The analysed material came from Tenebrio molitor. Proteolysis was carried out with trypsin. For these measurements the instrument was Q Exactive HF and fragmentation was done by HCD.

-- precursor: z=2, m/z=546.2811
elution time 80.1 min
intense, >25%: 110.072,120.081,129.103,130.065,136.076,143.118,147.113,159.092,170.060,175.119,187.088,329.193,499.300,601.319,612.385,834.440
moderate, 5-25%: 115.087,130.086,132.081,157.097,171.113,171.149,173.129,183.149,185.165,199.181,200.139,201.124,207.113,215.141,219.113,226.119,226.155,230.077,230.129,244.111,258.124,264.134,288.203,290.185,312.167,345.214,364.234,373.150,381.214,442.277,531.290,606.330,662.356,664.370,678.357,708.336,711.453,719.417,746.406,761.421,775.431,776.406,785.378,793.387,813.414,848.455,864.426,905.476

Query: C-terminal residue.
Lysine (K).

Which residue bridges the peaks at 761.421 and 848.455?
Peak-to-peak difference 87.034; matches serine (S), residue mass 87.032.

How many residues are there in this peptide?
The peptide is 9 residues long.

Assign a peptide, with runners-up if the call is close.
WGSPFEQLK (99%)

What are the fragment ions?
y1 at 147.113; y5 at 664.370; y6 at 761.421; y6++ at 381.214; y7 at 848.455; y8 at 905.476; b2 at 244.111; y1-H2O at 129.103; y1-NH3 at 130.086; imm F at 120.081; imm W at 159.092